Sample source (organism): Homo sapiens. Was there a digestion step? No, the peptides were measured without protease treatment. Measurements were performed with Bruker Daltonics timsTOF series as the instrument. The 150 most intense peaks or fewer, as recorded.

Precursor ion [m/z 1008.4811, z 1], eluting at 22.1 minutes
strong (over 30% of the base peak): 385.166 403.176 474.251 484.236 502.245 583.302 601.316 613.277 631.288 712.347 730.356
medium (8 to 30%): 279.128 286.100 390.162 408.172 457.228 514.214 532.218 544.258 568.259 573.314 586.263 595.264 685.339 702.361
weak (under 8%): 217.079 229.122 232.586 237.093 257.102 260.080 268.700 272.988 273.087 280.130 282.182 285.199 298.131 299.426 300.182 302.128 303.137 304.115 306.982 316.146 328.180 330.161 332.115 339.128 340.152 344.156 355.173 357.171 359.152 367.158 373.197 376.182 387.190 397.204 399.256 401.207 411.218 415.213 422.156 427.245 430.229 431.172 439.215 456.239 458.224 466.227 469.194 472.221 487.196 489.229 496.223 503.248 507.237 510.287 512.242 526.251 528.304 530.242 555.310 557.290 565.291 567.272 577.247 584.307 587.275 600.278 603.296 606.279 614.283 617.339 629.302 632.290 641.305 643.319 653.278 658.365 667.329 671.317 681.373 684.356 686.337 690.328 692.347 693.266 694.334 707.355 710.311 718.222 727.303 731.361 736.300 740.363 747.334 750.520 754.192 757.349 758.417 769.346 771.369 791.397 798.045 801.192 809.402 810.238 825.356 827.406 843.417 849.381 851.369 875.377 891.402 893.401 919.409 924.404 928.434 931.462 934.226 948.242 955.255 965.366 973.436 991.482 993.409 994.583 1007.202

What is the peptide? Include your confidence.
{"VSDTVVEPY": "99%"}

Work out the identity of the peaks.
279.13 [y2]; 408.17 [y3]; 507.24 [y4]; 707.36 [y6]; 302.13 [b3]; 403.18 [b4]; 502.25 [b5]; 601.32 [b6]; 730.36 [b7]; 827.41 [b8]; 390.16 [y3-H2O]; 489.23 [y4-H2O]; 891.40 [y8-H2O]; 385.17 [b4-H2O]; 484.24 [b5-H2O]; 583.30 [b6-H2O]; 712.35 [b7-H2O]; 809.40 [b8-H2O]; 474.25 [a5]; 573.31 [a6]; 702.36 [a7]; 217.08 [int(DT)]; 286.10 [int(SDT-H2O)]; 298.13 [int(DTV-H2O)]; 304.12 [int(SDT)]; 316.15 [int(DTV)]; 328.18 [int(VVE)]; 415.21 [int(DTVV)]; 280.13 [y2 iso1]; 303.14 [b3 iso1]; 503.25 [b5 iso1]; 584.31 [b6-H2O iso1]; 731.36 [b7 iso1]

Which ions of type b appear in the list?
b3, b4, b5, b6, b7 and b8.

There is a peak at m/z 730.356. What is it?
The ion b7 accounts for m/z 730.356: the first 7 residues (VSDTVVE), charge 1+.